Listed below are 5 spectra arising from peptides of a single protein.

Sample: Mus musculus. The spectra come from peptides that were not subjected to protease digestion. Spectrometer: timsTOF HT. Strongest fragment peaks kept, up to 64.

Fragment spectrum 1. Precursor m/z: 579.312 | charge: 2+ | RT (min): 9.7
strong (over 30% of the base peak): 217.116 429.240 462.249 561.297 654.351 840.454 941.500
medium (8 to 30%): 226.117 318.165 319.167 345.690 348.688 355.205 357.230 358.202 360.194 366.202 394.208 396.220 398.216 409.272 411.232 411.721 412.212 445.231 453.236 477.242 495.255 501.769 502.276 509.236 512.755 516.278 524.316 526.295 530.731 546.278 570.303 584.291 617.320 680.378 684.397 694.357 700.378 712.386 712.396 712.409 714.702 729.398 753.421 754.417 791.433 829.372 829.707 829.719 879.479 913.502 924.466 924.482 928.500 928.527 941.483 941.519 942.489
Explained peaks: 217.116: y2, 226.117: internal PQ, 318.165: y3, 319.167: b6-NH3²⁺, 358.202: b3, 396.220: internal APQV, 411.232: b4-H2O, 411.721: b8-H2O²⁺, 412.212: b4-NH3, 429.240: b4, 462.249: b9-H2O²⁺, 526.295: b5, 570.303: precursor-H2O²⁺, 654.351: b6, 753.421: b7, 840.454: b8, 913.502: a9, 924.482: b9-NH3, 928.500: y9, 941.500: b9
Candidate: TQKAPQVSTPT
Match probability: 0.99
Other possibilities: none in contention

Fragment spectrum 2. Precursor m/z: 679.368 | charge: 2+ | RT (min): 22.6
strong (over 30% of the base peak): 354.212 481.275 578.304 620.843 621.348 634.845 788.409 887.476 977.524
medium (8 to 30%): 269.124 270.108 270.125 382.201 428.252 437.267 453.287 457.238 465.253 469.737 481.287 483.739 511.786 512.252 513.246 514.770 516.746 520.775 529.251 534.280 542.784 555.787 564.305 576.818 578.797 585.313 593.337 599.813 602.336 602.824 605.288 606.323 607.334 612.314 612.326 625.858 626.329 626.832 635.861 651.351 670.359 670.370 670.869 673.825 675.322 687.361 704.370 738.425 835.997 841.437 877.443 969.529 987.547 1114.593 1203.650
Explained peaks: 269.124: b3, 354.212: a4, 382.201: b4, 428.252: internal NLVT, 481.275: b5, 542.784: b10²⁺, 564.305: b6-H2O, 578.304: b11²⁺, 602.336: y11²⁺, 626.329: b12-NH3²⁺, 626.832: b12-NH3²⁺ M+1, 634.845: b12²⁺, 670.359: precursor-H2O²⁺, 738.425: b7, 841.437: b8, 877.443: y8, 969.529: b9, 1203.650: y11
Candidate: GPNLVTRCKDALA
Match probability: 0.99
Other possibilities: none in contention

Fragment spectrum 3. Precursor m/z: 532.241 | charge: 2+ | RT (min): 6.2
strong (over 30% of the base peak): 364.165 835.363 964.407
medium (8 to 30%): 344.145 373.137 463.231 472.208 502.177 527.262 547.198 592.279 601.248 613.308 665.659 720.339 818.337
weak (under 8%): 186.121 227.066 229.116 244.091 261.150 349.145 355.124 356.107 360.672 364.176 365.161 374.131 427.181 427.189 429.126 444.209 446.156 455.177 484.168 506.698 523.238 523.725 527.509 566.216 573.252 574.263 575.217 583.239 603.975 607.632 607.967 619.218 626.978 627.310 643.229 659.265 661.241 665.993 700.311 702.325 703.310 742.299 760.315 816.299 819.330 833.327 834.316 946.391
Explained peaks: 229.116: b2, 244.091: internal DQ, 344.145: b3, 355.124: internal EDQ-H2O, 360.672: y6²⁺, 364.165: y3, 373.137: internal EDQ, 444.209: a4, 455.177: b4-NH3, 463.231: y4, 472.208: b4, 502.177: internal EDQE, 523.238: precursor-H2O²⁺, 523.725: precursor-NH3²⁺, 573.252: a5, 574.263: y5-H2O, 583.239: b5-H2O, 592.279: y5, 601.248: b5, 700.311: b6, 702.325: y6-H2O, 703.310: y6-NH3, 720.339: y6, 818.337: y7-NH3, 835.363: y7, 946.391: y8-H2O, 964.407: y8
Candidate: VEDQEVCKN
Match probability: 0.99
Other possibilities: none in contention

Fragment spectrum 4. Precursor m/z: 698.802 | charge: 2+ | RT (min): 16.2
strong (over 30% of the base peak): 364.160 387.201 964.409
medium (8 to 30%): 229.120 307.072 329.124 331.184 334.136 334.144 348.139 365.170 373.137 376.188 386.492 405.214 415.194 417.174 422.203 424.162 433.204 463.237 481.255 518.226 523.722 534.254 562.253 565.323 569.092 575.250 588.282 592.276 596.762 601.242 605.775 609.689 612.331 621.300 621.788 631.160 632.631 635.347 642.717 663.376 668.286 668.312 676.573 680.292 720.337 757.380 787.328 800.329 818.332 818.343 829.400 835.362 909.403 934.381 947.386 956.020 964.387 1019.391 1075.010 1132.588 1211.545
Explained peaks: 334.144: b3, 364.160: y3, 373.137: internal EDQ, 376.188: internal FVE, 405.214: a4, 415.194: b4-H2O, 433.204: b4, 463.237: y4, 523.722: y9-NH3²⁺, 534.254: a5, 562.253: b5, 575.250: y5-NH3, 592.276: y5, 596.762: y10-H2O²⁺, 605.775: y10²⁺, 720.337: y6, 787.328: b7-H2O, 818.332: y7-NH3, 835.362: y7, 934.381: b8, 947.386: y8-NH3, 964.409: y8
Candidate: ADFVEDQEVCKN
Match probability: 0.90
Other possibilities: none in contention

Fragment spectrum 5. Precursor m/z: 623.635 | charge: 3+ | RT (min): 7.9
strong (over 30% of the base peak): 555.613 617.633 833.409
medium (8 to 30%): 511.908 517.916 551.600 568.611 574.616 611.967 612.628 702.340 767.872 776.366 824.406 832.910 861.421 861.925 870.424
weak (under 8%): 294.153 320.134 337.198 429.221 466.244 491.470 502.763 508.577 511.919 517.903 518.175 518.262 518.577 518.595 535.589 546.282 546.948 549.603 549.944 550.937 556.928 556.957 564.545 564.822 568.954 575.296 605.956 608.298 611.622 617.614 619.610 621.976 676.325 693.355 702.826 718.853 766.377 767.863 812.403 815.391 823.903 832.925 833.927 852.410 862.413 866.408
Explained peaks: 320.134: b3-H2O, 337.198: internal AHK, 466.244: b4, 617.633: precursor-H2O³⁺, 702.340: y12²⁺, 718.853: b12²⁺, 766.377: y13²⁺, 767.863: b13-NH3²⁺, 776.366: b13²⁺, 823.903: b14-H2O²⁺, 824.406: b14-NH3²⁺, 832.910: b14²⁺, 833.409: b14²⁺ M+1, 852.410: b15-H2O²⁺, 861.421: b15²⁺, 861.925: y15-NH3²⁺, 866.408: y7, 870.424: y15²⁺
Candidate: EAHKSEIAHRYNDLGE
Match probability: 0.99
Other possibilities: none in contention

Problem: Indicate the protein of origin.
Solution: Albumin (Alb, P07724).

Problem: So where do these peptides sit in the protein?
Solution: EAHKSEIAHRYNDLGE (25-40), ADFVEDQEVCKN (331-342), VEDQEVCKN (334-342), TQKAPQVSTPT (436-446), GPNLVTRCKDALA (596-608).

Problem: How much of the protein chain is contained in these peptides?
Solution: The sequence coverage is 52 of 608 residues, equal to 9%.